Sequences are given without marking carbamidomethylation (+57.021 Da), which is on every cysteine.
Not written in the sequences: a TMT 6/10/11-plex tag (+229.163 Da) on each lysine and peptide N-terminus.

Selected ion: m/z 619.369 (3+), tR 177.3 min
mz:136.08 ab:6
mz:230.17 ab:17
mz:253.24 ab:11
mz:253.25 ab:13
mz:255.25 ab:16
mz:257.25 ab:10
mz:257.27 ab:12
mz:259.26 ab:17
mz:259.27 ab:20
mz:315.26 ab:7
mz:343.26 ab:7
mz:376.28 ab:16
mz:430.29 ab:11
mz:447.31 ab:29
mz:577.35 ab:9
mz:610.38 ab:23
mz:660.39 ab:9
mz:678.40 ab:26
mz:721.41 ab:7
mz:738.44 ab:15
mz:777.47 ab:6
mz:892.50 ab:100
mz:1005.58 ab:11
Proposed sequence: LSFTVDLIQYAK (0.99)
Modified residues: only the fixed ones
Chemical formula: C82[13C]8H144N16[15N]2O23
Share of listed intensity explained: 75%
Cleavages seen: 11 of 11
Protein: Perilipin-2 (MGAL_10B009849, A0A8B6C3Q2)
Protein positions: 257-268
Taxon: Mytilus galloprovincialis
Residues the ladder does not order: none
Annotation:
136.08	Y immonium
230.17	whole tag
315.26	a1
343.26	b1
376.28	y1
430.29	b2
447.31	y2
577.35	b3
610.38	y3
660.39	b4-H2O
678.40	b4
721.41	y4-NH3
738.44	y4
777.47	b5
892.50	b6
1005.58	b7

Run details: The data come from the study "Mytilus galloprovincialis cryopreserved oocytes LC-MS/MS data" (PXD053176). The sample material stems from Mytilus galloprovincialis. The sample: material: oocytes; multiplexed conditions: seawater control, DMSO 1.5 M, ethylene glycol 1.5 M, each cryoprotectant with flash freezing or monitored slow freezing; fraction: 8. Digestion: trypsin. Acquisition was done on LTQ Orbitrap Elite.